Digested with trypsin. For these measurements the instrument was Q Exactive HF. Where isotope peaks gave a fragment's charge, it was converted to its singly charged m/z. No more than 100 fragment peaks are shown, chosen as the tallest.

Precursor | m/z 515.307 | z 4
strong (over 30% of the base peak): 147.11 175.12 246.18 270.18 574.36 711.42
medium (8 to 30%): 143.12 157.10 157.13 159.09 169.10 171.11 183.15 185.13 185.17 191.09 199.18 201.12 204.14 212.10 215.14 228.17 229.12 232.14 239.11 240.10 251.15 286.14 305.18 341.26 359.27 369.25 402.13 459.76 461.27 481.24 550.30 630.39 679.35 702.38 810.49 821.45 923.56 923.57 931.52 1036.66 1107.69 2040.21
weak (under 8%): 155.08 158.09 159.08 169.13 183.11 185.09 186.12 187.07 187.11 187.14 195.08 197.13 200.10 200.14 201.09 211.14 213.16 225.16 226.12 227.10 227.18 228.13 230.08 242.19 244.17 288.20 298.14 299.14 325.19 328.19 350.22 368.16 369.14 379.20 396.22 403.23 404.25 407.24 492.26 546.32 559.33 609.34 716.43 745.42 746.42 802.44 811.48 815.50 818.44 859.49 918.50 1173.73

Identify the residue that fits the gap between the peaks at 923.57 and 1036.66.
Between the peaks lies a gap of 113.09, matching leucine or isoleucine (L/I), for which the residue mass is 113.08.

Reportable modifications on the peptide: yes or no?
Modifications to report: none.

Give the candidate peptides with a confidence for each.
QQELKPNLALLVHLGVTGK, probability 99%

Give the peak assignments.
y1: 147.11
y2-H2O: 186.12
y2-NH3: 187.11
y2: 204.14
b2-H2O: 239.11
b2-NH3: 240.10
internal LGV: 270.18
y3: 305.18
internal PNL: 325.19
internal LVH: 350.22
b3-H2O: 368.16
internal PNLA: 396.22
y5: 461.27
b4-H2O: 481.24
y6: 574.36
y7: 711.42
y8: 810.49
y9: 923.57
y10: 1036.66
y11: 1107.69

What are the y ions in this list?
y1, y2, y3, y5, y6, y7, y8, y9, y10 and y11.

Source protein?
DNA-binding transcriptional repressor FabR (SRIMR7_22895, A0ABY3Z4W7), residues 193 to 211.